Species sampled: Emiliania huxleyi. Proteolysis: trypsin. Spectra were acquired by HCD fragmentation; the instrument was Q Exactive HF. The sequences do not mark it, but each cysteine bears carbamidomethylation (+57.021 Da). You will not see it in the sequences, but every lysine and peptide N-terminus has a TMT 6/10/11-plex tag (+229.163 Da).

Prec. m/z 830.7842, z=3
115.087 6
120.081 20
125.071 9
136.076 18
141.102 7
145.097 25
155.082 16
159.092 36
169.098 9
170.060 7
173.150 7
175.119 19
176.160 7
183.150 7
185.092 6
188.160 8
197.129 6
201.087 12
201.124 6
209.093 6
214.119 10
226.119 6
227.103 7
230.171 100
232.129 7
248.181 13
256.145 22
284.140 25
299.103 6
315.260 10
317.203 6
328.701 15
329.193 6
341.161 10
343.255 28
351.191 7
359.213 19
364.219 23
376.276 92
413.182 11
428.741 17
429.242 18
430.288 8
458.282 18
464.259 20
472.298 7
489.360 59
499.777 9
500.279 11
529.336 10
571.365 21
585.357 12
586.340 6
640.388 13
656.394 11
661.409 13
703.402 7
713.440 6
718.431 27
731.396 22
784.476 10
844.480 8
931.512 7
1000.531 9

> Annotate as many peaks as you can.
376.276 = y1, 489.360 = y2, 661.409 = y4, 718.431 = y5, 359.213 = b1, 458.282 = b2, 571.365 = b3, 731.396 = b4, 844.480 = b5, 931.512 = b6, 1000.531 = b7-H2O, 430.288 = a2, 703.402 = a4, 214.119 = int. VGG, 341.161 = int. GPW, 413.182 = int. PWE, 159.092 = immonium W, 230.171 = cleaved tag

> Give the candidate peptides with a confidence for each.
EVLCISSVGPWESVGGDIK (prob. 99%)

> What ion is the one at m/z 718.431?
The annotation at m/z 718.431 is y5, which stands for the last 5 residues (GGDIK), charge 1+.

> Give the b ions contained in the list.
b1, b2, b3, b4, b5 and b6.